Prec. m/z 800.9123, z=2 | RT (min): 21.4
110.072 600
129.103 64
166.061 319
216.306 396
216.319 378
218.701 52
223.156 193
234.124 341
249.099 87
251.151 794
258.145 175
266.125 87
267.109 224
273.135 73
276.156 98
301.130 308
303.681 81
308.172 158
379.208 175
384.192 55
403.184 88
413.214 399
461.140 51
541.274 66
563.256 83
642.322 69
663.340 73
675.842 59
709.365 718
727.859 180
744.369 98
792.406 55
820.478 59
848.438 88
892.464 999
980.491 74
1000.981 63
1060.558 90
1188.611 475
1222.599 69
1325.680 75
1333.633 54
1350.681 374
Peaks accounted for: 276.156 (y2+); 413.214 (y3+); 541.274 (y4+); 709.365 (y6+); 980.491 (y8+); 1350.681 (y12+); 675.842 (y12++); 744.369 (y13++); 251.151 (b2+); 308.172 (b3+); 379.208 (b4+); 892.464 (b8+); 1060.558 (b10+); 1188.611 (b11+); 1325.680 (b12+); 663.340 (b12++); 727.859 (b13++); 129.103 (y1-H2O+); 258.145 (y2-H2O+); 223.156 (a2+); 792.406 (parent-NH3++); 249.099 (int(HE-H2O)); 266.125 (int(QH)); 267.109 (int(HE)); 563.256 (int(PAQHE)); 110.072 (immonium H)
Peptide: LHGAIERDPAQHEK [high]
Precursor error: -1.1 ppm | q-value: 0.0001 | Protein match: SWI/SNF-related matrix-associated actin-dependent regulator of chromatin subfamily E member 1-related (HMG20B, Q9P0W2)

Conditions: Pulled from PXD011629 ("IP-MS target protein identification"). Digested with trypsin. Ion dissociation was performed by HCD.